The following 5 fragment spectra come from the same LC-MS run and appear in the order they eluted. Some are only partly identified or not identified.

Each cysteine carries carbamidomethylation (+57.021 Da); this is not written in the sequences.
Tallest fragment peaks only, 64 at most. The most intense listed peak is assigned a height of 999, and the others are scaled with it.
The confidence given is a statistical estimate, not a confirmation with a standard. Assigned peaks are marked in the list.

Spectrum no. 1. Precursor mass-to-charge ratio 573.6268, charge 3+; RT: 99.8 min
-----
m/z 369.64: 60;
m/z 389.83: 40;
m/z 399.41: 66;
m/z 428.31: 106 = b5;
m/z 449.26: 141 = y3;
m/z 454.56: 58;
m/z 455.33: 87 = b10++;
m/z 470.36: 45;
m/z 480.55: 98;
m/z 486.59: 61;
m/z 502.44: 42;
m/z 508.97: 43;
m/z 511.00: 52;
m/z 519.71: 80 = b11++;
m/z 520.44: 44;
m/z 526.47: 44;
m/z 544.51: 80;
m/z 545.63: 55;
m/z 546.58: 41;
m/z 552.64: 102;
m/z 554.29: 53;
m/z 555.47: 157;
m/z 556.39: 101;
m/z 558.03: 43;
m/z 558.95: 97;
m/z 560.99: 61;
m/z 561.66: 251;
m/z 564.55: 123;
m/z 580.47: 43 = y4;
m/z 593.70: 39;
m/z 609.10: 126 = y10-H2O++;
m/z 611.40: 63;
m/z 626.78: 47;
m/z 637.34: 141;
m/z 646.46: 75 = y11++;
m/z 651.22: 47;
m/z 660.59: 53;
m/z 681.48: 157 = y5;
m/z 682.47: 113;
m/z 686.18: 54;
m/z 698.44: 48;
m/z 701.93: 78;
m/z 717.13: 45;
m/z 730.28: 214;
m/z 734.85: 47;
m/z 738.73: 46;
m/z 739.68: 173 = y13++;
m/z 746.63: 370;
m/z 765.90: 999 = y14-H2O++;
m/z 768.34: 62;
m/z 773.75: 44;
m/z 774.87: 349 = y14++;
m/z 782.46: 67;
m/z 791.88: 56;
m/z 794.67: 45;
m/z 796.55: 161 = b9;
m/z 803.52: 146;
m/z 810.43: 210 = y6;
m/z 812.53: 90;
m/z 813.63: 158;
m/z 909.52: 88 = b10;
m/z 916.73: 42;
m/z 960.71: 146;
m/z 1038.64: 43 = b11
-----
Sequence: AVAGEGPTLIETMTYR[Label:13C(6)15N(4)]
Reliability: 99%
Competing matches: none
Share of listed intensity explained: 41% | From protein: Pyruvate dehydrogenase E1 component subunit alpha (pdhA, P60089) | Protein positions: 254-269

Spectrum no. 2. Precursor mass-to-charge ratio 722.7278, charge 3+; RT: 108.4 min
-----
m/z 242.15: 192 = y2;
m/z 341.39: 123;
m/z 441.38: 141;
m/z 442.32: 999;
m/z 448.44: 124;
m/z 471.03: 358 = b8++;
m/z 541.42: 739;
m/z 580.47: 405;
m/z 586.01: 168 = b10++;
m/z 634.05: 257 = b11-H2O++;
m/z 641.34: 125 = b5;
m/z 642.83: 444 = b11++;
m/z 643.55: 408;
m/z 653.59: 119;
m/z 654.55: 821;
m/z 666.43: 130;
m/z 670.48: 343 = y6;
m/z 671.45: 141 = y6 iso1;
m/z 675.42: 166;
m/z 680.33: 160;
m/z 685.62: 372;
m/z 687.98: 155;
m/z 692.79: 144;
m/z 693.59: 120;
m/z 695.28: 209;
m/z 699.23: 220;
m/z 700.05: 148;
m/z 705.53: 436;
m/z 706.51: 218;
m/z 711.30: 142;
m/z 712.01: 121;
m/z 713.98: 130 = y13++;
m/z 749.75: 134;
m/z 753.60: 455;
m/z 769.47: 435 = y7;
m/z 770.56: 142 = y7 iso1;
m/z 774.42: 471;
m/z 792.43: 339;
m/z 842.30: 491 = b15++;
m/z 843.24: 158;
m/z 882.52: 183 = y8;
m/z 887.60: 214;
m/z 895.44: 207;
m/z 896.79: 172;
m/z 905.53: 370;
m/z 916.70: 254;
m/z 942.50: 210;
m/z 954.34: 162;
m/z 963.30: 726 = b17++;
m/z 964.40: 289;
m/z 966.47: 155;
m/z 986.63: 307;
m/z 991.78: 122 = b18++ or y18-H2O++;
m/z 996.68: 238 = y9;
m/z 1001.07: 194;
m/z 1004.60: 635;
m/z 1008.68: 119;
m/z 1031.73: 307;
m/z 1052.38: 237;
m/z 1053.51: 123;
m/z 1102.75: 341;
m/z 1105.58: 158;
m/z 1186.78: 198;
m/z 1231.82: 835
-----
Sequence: R[Label:13C(6)15N(4)]PR[Label:13C(6)15N(4)]PNVAEVMNIVGEIEGR[Label:13C(6)15N(4)]
Reliability: 99%
Competing matches: none
Share of listed intensity explained: 25% | From protein: Ribose-phosphate pyrophosphokinase (prs, P65236) | Protein positions: 204-222

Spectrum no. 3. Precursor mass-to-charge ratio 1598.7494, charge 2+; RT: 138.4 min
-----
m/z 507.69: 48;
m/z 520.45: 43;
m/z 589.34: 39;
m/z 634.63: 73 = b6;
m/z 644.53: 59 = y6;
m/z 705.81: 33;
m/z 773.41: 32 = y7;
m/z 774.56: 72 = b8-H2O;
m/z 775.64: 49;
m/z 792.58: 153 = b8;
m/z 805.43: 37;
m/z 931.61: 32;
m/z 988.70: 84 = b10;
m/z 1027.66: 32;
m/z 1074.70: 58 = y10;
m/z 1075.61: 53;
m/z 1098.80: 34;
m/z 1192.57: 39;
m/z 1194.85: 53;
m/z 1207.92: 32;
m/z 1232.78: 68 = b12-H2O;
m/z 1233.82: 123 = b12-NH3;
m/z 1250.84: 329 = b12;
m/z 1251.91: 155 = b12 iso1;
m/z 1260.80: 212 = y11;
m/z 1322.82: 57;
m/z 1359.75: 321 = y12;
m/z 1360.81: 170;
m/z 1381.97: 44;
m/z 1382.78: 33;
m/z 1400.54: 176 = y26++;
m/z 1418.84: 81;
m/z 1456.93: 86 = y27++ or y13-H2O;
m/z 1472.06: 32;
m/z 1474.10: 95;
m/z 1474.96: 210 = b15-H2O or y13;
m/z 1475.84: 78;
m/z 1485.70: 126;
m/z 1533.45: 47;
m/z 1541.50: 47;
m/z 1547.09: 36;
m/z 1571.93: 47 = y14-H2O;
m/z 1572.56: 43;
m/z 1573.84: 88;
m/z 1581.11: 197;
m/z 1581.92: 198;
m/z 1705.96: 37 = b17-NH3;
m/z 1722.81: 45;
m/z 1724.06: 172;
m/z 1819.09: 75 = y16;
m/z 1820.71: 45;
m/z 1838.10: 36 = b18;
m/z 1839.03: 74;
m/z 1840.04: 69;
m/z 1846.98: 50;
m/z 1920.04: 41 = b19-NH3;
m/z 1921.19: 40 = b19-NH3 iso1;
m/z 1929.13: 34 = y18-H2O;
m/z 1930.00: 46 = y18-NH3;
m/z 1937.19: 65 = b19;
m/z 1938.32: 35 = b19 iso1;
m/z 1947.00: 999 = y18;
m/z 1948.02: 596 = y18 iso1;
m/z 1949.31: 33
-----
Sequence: NLGIHVASPVFDGANDDDVWSTIEEAGMAR[Label:13C(6)15N(4)]
Reliability: 99%
Competing matches: none
Share of listed intensity explained: 64% | From protein: DNA-directed RNA polymerase subunit beta (rpoB, A6QEJ4) | Protein positions: 982-1011

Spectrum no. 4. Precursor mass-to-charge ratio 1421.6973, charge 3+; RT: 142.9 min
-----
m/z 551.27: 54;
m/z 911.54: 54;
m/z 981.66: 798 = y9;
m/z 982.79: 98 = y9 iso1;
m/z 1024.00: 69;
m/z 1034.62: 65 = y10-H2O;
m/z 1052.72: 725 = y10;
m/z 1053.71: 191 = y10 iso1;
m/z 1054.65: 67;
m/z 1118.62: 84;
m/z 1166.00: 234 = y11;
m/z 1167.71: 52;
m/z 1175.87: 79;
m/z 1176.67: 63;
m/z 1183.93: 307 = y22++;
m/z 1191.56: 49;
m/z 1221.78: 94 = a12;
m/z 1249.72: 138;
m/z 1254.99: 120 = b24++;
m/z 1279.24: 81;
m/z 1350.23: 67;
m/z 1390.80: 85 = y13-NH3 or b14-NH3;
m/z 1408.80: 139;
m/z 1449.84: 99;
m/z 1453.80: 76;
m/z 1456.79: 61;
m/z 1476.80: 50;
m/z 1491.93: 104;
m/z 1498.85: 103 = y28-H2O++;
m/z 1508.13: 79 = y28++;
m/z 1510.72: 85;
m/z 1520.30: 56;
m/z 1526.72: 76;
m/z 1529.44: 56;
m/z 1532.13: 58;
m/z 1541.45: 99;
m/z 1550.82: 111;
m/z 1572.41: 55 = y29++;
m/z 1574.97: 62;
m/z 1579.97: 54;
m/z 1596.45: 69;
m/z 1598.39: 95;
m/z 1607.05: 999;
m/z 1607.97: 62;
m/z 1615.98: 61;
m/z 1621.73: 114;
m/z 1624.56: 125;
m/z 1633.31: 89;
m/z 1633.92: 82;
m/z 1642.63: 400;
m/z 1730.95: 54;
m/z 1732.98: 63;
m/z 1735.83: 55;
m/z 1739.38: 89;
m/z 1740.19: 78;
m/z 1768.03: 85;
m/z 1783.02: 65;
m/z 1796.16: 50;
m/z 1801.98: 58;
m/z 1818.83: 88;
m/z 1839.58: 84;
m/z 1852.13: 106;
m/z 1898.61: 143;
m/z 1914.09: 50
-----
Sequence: TTDVTGVVHLPEGTEMVMPGDNVEM[Oxidation]TVELIAPIAIEDGTR[Label:13C(6)15N(4)]
Reliability: 35%
Competing matches: TTDVTGVVHLPEGTEM[Oxidation]VMPGDNVEMTVELIAPIAIEDGTR[Label:13C(6)15N(4)] 15%; TTDVTGVVHLPEGTEMVM[Oxidation]PGDNVEMTVELIAPIAIEDGTR[Label:13C(6)15N(4)] 5%
Positional isomers that this scan does not fully resolve.

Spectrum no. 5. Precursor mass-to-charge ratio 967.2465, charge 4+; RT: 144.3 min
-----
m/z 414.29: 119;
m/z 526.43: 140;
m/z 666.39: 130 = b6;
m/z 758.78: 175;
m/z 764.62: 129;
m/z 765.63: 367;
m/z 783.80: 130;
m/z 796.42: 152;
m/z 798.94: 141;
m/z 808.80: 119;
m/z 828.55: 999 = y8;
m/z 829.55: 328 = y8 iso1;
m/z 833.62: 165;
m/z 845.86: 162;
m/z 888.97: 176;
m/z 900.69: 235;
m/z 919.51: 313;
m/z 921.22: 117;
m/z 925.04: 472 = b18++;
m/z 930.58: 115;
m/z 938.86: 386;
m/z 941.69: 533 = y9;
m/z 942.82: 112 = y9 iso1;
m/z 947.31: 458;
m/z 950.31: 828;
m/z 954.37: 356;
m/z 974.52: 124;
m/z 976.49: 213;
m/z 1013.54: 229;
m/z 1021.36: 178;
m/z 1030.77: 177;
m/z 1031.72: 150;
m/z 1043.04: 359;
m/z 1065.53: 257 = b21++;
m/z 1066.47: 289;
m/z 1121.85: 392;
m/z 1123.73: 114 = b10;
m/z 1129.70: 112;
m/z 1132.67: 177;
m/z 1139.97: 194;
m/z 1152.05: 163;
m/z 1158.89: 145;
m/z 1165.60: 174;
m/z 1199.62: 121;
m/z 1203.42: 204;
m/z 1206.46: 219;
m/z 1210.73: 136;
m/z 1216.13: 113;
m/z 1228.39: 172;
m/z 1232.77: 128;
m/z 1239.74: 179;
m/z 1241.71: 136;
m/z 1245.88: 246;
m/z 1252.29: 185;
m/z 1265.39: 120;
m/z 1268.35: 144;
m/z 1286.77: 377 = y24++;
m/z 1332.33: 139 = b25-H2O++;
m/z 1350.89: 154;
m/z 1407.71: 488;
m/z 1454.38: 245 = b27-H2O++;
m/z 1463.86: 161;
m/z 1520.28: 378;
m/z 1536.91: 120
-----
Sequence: QLPVPMMNIVNGGSHSDAPIAFQEFMILPVGATTFK[Label:13C(6)15N(2)]
Reliability: 90%
Competing matches: none
Share of listed intensity explained: 25% | From protein: Enolase (eno, A6QF85) | Protein positions: 143-178

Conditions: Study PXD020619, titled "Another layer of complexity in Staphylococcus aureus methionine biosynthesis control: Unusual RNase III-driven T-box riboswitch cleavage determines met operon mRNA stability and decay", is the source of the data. The sample under study is from Staphylococcus aureus subsp. aureus str. Newman. Digestion protease: trypsin. Fragmentation | CID. MS2 resolution: low (0.5 m/z tolerance).